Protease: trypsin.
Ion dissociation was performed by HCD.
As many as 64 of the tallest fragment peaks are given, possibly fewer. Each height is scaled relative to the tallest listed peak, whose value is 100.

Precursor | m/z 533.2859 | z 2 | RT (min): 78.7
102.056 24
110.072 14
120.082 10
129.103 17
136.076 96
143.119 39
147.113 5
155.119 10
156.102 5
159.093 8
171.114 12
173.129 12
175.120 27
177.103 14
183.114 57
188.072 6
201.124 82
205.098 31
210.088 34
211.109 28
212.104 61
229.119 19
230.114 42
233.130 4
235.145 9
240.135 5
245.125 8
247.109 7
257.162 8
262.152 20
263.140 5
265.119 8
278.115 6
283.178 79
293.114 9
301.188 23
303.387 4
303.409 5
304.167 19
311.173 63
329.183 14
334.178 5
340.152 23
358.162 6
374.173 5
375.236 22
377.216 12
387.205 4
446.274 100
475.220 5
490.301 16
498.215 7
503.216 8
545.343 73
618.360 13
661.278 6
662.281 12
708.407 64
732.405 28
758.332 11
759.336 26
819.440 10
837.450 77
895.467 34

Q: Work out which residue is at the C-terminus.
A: R, arginine.

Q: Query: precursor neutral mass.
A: Neutral mass = 2 × (m/z − 1.00728) = 1064.557 Da.

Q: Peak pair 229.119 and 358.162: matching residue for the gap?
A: That is a gap of 129.043, so it matches glutamate (E) (residue mass 129.043).

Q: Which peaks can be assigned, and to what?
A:
y(1) 175.120
y(2) 262.152
y(3) 375.236
y(4) 446.274
y(5) 545.343
y(6) 708.407
y(7) 837.450
b(2) 229.119
b(3) 358.162
y(2)-NH3 245.125
y(7)-H2O 819.440
b(2)-H2O 211.109
b(3)-H2O 340.152
b(4)-H2O 503.216
a(1) 102.056
a(2) 201.124
int(VA-CO) 143.119
int(VA) 171.114
int(YV-CO) 235.145
int(YV) 263.140
int(EY-CO) 265.119
int(EY) 293.114
int(YVA) 334.178
Y immonium 136.076

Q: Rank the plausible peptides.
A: EVEYVALSR
ID confidence: 0.99

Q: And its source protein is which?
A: von Willebrand factor A domain-containing protein 8 (c12.2, M9PHH0), residues 137 to 145.

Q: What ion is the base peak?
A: Ion: y(4). m/z: 446.274. Corresponds to the last 4 residues (ALSR), charge 1+.

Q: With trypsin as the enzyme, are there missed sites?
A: None.